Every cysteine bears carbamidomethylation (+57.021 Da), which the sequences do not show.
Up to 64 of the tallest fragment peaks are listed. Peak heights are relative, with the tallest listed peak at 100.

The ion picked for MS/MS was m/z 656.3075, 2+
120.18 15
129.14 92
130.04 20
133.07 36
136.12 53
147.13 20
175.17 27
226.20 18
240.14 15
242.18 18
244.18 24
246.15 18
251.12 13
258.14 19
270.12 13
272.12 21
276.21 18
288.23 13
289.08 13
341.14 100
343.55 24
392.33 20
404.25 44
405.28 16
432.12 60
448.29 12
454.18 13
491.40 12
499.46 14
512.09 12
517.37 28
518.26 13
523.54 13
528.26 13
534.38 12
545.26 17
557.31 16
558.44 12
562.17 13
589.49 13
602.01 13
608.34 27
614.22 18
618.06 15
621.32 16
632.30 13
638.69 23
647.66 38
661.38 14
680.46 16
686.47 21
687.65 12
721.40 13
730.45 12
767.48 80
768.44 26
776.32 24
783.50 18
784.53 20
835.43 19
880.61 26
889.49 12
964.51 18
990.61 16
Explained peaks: {"147.13": "y1 +K", "276.21": "y2 +E", "404.25": "y3 +K", "517.37": "y4 +L", "680.46": "y5 +Y", "341.14": "y5++", "767.48": "y6 +S", "880.61": "y7 +I", "272.12": "b2 +(-17.03)-QC", "432.12": "b3 +C", "545.26": "b4 +I", "632.30": "b5 +S", "129.14": "y1-H2O", "258.14": "y2-H2O", "528.26": "b4-NH3", "614.22": "b5-H2O", "244.18": "a2", "647.66": "prec-H2O++", "136.12": "Imm-Y", "405.28": "y3 isotope", "518.26": "y4 isotope", "768.44": "y6 isotope"}
Possible peptides:
#1 (-17.03)-QCCISYLKEK (99%)
Mods: cyclisation to pyroglutamate on the N-terminus; Calculated mass: 1310.5999 Da; Mass error: +0.4 ppm; Explained intensity: 52%; Backbone bonds with an ion: 8 of 9; Taxon: Mus musculus; Residues the ladder does not order: Q1-C2

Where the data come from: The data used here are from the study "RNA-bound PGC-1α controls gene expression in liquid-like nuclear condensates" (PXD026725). Organism of origin: Mus musculus. Proteins were cut into peptides with trypsin. Fragments were measured at unit resolution, so match them within 0.5 m/z.